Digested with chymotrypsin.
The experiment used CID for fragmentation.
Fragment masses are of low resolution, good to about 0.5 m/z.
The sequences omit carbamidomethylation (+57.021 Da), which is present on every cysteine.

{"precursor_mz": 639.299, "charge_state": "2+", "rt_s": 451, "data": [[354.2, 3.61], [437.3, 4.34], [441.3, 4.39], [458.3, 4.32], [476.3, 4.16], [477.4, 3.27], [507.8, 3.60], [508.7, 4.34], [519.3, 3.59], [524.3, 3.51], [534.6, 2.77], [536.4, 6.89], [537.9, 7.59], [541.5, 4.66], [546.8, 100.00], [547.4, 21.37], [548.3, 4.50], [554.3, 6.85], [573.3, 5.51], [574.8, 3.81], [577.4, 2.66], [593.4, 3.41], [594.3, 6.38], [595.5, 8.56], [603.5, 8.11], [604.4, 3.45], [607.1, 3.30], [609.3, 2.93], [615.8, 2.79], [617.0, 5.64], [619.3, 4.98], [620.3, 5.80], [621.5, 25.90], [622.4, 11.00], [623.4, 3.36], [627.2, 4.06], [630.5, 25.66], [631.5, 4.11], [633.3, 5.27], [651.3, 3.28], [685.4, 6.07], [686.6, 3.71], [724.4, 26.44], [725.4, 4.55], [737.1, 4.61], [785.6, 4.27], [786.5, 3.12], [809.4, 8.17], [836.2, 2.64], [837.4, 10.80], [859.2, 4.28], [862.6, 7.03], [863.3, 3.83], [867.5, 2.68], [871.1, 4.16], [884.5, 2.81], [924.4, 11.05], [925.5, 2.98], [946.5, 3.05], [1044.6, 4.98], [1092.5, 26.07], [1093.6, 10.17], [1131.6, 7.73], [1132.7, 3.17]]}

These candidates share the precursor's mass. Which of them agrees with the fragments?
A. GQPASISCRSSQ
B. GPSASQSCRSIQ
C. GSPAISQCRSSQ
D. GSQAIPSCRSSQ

Final answer: A, GQPASISCRSSQ.

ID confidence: 99%
Annotated peaks: 354.2 (b4), 441.3 (b5), 546.8 (y10++), 554.3 (b6), 619.3 (y5-H2O), 620.3 (y5-NH3), 630.5 (p-H2O++), 724.4 (y6), 725.4 (y6 isotope), 837.4 (y7), 924.4 (y8), 925.5 (y8 isotope), 1044.6 (b10), 1092.5 (y10), 1093.6 (y10 isotope), 1131.6 (b11), 1132.7 (b11 isotope)